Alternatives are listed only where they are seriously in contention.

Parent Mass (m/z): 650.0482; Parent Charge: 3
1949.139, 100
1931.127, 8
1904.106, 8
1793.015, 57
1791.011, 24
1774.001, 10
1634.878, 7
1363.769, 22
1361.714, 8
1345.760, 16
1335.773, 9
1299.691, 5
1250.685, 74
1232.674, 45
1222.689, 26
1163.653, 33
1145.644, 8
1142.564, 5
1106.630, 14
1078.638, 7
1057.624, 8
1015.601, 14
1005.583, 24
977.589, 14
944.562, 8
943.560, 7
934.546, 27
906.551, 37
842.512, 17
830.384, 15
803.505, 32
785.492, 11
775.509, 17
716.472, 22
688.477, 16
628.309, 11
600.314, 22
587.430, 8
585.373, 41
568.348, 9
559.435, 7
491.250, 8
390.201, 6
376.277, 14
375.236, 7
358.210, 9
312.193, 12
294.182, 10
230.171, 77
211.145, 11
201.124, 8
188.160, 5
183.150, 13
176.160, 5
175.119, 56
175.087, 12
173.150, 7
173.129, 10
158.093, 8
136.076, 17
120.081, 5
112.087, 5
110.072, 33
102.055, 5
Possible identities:
#1 (+229.16)-K(+229.16)ESMATGSIPITVR - 99%
PTMs: a TMT 6/10/11-plex tag on the N-terminus and a TMT 6/10/11-plex tag on K1
Molecular formula: C79[13C]8H152N20[15N]2O25S
Calculated mass: 1947.1229 Da
Mass error: -0.1 ppm
Share of listed intensity explained: 65%
Cleavages seen: 11 of 13
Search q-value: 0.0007
Organism: Homo sapiens
Stretches of unproven order: P10-I11, T12-V13
Peak labels: 230.171 intact tag, 1250.685 b8, 175.119 y1, 1232.674 y12, 585.373 y5, 906.551 a4, 1163.653 b7, 803.505 b3, 934.546 b4, 1222.689 a8, 1005.583 b5, 716.472 b2, 1363.769 b9, 842.512 y8, 775.509 a3, 1345.760 b9-H2O, 688.477 a2, 1106.630 b6, 977.589 a5, 183.150 internal IP-CO, 312.193 internal PIT, 785.492 y7, 211.145 internal IP, 294.182 internal PIT-H2O, 173.129 internal SI-CO, 1335.773 a9, 568.348 y5-NH3, 358.210 y3-NH3, 158.093 y1-NH3, 201.124 internal SI, 1145.644 y11, 587.430 b1, 1361.714 y13, 559.435 a1, 375.236 y3, 1078.638 a6, 943.560 y9, 112.087 imm. R-NH3, 102.055 imm. E

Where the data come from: Species sampled: Homo sapiens. Recorded for this sample: strain: iPSC line with NKX2-1 GFP and SFTPC tdTomato reporters; material: iPSC-derived alveolar epithelial type 2 cells; genotype: doxycycline-inducible KRAS G12D in AAVS1; extract: whole proteome; tmt mix: doxycycline vs vehicle. Protein cleavage by trypsin. Acquired on Q Exactive HF-X. Multiply charged fragments may be listed at their singly charged m/z, since the data were charge-deconvoluted.